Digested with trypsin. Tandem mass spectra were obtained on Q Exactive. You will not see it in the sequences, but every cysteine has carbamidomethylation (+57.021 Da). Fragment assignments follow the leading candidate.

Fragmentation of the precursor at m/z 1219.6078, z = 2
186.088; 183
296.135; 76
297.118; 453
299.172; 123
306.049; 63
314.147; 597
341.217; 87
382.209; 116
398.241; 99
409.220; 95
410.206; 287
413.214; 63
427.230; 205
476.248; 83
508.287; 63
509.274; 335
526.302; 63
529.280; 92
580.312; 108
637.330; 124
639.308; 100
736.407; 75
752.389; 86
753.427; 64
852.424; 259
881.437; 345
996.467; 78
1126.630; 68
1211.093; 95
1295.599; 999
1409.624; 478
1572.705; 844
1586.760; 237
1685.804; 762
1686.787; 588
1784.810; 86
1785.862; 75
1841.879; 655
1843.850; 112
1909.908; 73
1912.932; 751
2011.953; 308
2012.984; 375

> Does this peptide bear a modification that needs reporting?
None.

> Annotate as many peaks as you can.
| m/z | ion |
|---|---|
| 476.25 | y_4+ |
| 639.31 | y_5+ |
| 752.39 | y_6+ |
| 881.44 | y_7+ |
| 996.47 | y_8+ |
| 1295.60 | y_11+ |
| 1409.62 | y_12+ |
| 1572.71 | y_13+ |
| 1685.80 | y_14+ |
| 1841.88 | y_16+ |
| 1912.93 | y_17+ |
| 2011.95 | y_18+ |
| 186.09 | b_2+ |
| 314.15 | b_3+ |
| 427.23 | b_4+ |
| 526.30 | b_5+ |
| 753.43 | b_8+ |
| 296.14 | b_3-H2O+ |
| 297.12 | b_3-NH3+ |
| 409.22 | b_4-H2O+ |
| 410.21 | b_4-NH3+ |
| 508.29 | b_5-H2O+ |
| 509.27 | b_5-NH3+ |
| 580.31 | b_6-NH3+ |
| 637.33 | b_7-NH3+ |
| 736.41 | b_8-NH3+ |
| 1211.09 | parent-NH3++ |
| 299.17 | int GQI |
| 341.22 | int QIV |
| 398.24 | int GQIV |

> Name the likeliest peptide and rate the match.
QGQIVAGVIYNPAMDELYTAER
Assignment confidence: confident, 99%
Alternative assignments: none